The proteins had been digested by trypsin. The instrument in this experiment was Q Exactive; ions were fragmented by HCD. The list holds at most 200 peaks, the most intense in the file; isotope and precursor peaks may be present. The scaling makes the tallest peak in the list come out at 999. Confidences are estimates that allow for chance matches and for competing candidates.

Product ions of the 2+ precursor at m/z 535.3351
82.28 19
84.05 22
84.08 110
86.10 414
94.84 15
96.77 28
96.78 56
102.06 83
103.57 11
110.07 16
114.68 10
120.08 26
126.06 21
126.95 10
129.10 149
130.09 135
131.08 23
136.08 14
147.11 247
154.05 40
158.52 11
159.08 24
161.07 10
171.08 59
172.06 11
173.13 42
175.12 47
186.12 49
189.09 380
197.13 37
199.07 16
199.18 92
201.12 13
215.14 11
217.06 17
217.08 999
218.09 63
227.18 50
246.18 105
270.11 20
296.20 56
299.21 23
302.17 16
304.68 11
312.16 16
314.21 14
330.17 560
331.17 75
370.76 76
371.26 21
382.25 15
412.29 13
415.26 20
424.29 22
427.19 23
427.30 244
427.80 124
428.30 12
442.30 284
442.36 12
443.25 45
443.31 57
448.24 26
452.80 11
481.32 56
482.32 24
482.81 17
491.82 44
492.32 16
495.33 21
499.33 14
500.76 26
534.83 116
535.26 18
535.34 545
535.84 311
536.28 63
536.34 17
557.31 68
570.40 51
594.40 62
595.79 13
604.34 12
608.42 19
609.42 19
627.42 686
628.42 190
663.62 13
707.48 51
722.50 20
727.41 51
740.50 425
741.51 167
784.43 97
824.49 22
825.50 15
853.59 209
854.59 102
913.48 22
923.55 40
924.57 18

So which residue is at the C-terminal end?
Lysine, K.

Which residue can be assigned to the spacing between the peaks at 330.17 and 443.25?
The observed gap, 113.08, agrees with the residue mass of leucine or isoleucine (L/I), 113.08.

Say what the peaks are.
m/z 147.11: y1
m/z 246.18: y2
m/z 442.30: y4
m/z 570.40: y5
m/z 627.42: y6
m/z 314.21: y6(2+)
m/z 740.50: y7
m/z 370.76: y7(2+)
m/z 853.59: y8
m/z 427.30: y8(2+)
m/z 491.82: y9(2+)
m/z 217.08: b2
m/z 330.17: b3
m/z 443.25: b4
m/z 824.49: b8
m/z 923.55: b9
m/z 129.10: y1-H2O
m/z 130.09: y1-NH3
m/z 424.29: y4-H2O
m/z 482.81: y9-H2O(2+)
m/z 199.07: b2-H2O
m/z 312.16: b3-H2O
m/z 189.09: a2
m/z 302.17: a3
m/z 415.26: a4
m/z 535.34: precursor(2+)
m/z 186.12: internal GK
m/z 197.13: internal PV
m/z 199.18: internal LL-CO
m/z 227.18: internal LL
m/z 296.20: internal PVV
m/z 299.21: internal LGK
m/z 382.25: internal GKPV
m/z 412.29: internal LLGK
m/z 84.05: immonium E-H2O
m/z 84.08: immonium K-NH3
m/z 86.10: immonium L/I
m/z 102.06: immonium E
m/z 218.09: b2+i
m/z 331.17: b3+i
m/z 371.26: y7(2+)+i
m/z 427.80: y8(2+)+i
m/z 428.30: y8(2+)+2i
m/z 443.31: y4+i
m/z 492.32: y9(2+)+i
m/z 535.84: precursor(2+)+i
m/z 536.34: precursor(2+)+2i
m/z 628.42: y6+i
m/z 741.51: y7+i
m/z 825.50: b8+i
m/z 854.59: y8+i

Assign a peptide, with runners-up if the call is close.
SELLGKPVVK [very strong, 99%]

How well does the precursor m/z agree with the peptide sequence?
The theoretical m/z is 535.3344, which gives an error of +1.3 ppm.

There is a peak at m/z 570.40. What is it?
Assignment for m/z 570.40: y5, i.e. the last 5 residues (KPVVK), charge 1+.

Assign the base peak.
The ion at m/z 217.08 is b2, corresponding to the first 2 residues (SE), charge 1+.

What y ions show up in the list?
y1, y2, y4, y5, y6, y7, y8 and y9.